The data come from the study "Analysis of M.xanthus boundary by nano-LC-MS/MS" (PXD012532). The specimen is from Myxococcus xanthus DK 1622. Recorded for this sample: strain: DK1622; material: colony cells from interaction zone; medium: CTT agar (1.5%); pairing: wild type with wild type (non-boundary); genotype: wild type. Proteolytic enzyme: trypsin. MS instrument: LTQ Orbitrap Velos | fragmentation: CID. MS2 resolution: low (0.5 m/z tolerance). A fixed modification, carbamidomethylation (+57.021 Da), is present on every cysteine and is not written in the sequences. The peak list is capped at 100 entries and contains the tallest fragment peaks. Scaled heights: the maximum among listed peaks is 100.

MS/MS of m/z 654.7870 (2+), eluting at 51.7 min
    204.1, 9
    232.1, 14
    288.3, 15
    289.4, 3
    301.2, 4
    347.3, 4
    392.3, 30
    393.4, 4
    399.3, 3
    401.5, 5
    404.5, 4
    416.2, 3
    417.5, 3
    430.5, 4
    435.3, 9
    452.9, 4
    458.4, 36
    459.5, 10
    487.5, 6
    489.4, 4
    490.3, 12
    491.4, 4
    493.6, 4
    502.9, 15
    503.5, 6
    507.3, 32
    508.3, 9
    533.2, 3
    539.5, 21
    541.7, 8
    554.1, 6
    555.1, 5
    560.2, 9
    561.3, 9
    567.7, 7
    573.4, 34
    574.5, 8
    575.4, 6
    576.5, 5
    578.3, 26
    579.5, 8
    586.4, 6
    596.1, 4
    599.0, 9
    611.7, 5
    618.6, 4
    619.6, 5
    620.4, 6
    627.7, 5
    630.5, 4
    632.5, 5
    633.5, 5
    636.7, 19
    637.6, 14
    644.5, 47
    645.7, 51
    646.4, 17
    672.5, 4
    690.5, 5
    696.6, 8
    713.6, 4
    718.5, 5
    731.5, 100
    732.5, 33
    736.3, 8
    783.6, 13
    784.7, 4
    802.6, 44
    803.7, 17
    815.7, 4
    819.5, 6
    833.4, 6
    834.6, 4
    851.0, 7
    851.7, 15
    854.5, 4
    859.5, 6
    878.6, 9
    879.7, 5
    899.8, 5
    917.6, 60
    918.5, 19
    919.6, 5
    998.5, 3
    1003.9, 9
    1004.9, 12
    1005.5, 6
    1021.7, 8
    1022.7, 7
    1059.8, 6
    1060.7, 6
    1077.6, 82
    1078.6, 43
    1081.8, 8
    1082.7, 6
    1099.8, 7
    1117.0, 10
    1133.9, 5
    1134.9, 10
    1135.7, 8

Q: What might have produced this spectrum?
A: CACDASADGLIR
Estimated probability: 99%

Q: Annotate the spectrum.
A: a2+ at 204.1; b2+ at 232.1; y2+ at 288.3; b3+ at 392.3; b3+ isotope at 393.4; y3+ at 401.5; y4+ at 458.4; b4+ at 507.3; b4+ isotope at 508.3; y10++ at 539.5; b5-H2O+ at 560.2; y5+ at 573.4; y5+ isotope at 574.5; b5+ at 578.3; b5+ isotope at 579.5; y6+ at 644.5; prec-H2O++ at 645.7; y7+ at 731.5; y7+ isotope at 732.5; b7+ at 736.3; y8+ at 802.6; y8+ isotope at 803.7; b8-H2O+ at 833.4; y9+ at 917.6; y9+ isotope at 918.5; y10+ at 1077.6; y10+ isotope at 1078.6

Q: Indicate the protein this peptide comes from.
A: Uncharacterized protein (MXAN_5685, Q1D0K0), residues 90 to 101.

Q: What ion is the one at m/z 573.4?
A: m/z 573.4 is labelled y5+, which refers to the last 5 residues (DGLIR), charge 1+.

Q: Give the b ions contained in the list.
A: b2, b3, b4, b5 and b7.